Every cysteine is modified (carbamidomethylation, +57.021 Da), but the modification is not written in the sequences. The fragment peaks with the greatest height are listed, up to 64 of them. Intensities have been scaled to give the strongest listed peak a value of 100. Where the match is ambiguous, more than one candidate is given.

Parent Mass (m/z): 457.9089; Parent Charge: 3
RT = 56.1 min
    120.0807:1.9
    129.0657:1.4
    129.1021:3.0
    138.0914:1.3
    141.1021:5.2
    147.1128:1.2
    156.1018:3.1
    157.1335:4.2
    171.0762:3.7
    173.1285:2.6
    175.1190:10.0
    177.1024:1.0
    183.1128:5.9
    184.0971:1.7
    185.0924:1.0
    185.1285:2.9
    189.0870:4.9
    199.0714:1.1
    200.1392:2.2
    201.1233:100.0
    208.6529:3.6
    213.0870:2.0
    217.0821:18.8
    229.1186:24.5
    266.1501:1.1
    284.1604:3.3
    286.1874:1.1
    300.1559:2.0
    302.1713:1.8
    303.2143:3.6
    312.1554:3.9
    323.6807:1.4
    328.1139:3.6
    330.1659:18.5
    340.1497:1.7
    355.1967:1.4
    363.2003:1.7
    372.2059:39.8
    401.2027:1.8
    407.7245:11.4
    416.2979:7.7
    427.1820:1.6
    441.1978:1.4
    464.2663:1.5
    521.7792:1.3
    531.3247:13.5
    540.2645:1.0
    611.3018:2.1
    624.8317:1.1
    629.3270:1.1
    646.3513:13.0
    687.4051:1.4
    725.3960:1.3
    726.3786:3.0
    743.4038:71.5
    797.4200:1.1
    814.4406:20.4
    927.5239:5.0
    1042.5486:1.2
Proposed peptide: DLTDLAPDDLKR [very high, 99%]
Formula: C58H98N16O22
Precursor error: +0.5 ppm
Bonds covered: 10 of 11
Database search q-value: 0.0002
Stretches of unproven order: D1-L2
Peak labels: 201.1233 a2; 743.4038 y6; 372.2059 y6(2+); 229.1186 b2; 814.4406 y7; 217.0821 int. TD; 330.1659 b3; 531.3247 y4; 646.3513 y5; 407.7245 y7(2+); 175.1190 y1; 416.2979 y3; 927.5239 y8; 189.0870 int. TD-28; 157.1335 int. LA-28; 312.1554 b3-18; 328.1139 int. PDD; 303.2143 y2; 208.6529 y3(2+); 185.1285 int. LA; 200.1392 y3-17(2+); 611.3018 b6-18; 213.0870 int. PD; 300.1559 int. DLA; 302.1713 a3; 401.2027 int. TDLA; 363.2003 y6-18(2+); 427.1820 b4-18; 464.2663 y8(2+); 441.1978 int. PDDL; 323.6807 y5(2+); 521.7792 y9(2+); 725.3960 y6-18; 1042.5486 y9; 797.4200 y7-17; 199.0714 int. TD-18; 286.1874 y2-17; 629.3270 y5-17; 185.0924 int. PD-28; 540.2645 b5-18

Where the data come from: The digestion used trypsin. The spectra come from Orbitrap Exploris 480, and fragmentation was by HCD.